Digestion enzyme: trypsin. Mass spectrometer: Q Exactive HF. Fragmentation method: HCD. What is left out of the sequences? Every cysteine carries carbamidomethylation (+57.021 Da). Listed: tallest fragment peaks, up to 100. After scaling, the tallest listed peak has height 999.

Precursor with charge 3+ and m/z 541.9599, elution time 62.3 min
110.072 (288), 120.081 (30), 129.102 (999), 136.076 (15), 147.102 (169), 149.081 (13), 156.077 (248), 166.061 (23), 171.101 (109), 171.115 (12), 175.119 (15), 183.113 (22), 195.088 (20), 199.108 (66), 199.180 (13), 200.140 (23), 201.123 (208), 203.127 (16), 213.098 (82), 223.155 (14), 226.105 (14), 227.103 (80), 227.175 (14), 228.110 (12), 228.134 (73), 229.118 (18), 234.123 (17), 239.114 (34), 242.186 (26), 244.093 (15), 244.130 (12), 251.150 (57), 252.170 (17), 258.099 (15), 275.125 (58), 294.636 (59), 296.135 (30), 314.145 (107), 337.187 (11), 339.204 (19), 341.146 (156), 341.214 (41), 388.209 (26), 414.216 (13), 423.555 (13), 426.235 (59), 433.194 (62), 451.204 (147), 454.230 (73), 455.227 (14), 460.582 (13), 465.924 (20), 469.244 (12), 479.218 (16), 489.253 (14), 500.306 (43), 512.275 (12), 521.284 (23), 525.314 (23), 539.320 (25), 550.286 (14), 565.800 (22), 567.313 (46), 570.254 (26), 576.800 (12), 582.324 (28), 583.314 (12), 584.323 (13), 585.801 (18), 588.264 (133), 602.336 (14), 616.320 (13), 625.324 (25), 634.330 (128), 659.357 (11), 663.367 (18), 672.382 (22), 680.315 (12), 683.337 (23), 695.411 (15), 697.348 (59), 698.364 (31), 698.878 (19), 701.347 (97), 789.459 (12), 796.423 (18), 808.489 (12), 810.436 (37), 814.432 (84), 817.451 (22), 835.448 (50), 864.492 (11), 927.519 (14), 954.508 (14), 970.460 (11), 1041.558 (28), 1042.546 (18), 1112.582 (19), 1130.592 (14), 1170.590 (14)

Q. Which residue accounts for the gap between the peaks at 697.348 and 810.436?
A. The two peaks differ by 113.088; this matches leucine or isoleucine (L/I), residue mass 113.084.

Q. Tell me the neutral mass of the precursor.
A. 1622.858 Da, the result of (m/z minus 1.00728) times 3.

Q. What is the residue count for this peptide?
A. Residues: 14.

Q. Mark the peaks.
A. y1 +H at 156.077 | y2 +G at 213.098 | y3 +T at 314.145 | y4 +H at 451.204 | y4²⁺ at 226.105 | y5 +H at 588.264 | y5²⁺ at 294.636 | y6 +L at 701.347 | y7 +L at 814.432 | y8 +I at 927.519 | y9 +N at 1041.558 | y9²⁺ at 521.284 | y10 +E at 1170.590 | y10²⁺ at 585.801 | y11²⁺ +P at 634.330 | y12³⁺ +K at 465.924 | b2 +DL at 229.118 | b5 +KPE at 583.314 | b6 +N at 697.348 | b7 +I at 810.436 | y2-H2O at 195.088 | y3-H2O at 296.135 | y4-H2O at 433.194 | y5-H2O at 570.254 | y6-H2O at 683.337 | y7-H2O at 796.423 | y9-H2O²⁺ at 512.275 | y10-H2O²⁺ at 576.800 | y11-H2O²⁺ at 625.324 | b3-H2O at 339.204 | a2 at 201.123 | internal PE-CO at 199.108 | internal IL-CO at 199.180 | internal NI-CO at 200.140 | internal LH-CO at 223.155 | internal PE at 227.103 | internal IL at 227.175 | internal NI at 228.134 | internal HT at 239.114 | internal LK at 242.186 | internal EN at 244.093 | internal LH at 251.150 | internal HH at 275.125 | internal PEN at 341.146 | internal LHH at 388.209 | internal PENI at 454.230 | internal LHHT at 489.253 | internal PENIL at 567.313 | imm(H) at 110.072

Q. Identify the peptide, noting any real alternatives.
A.
#1 DLKPENILLHHTGH | very high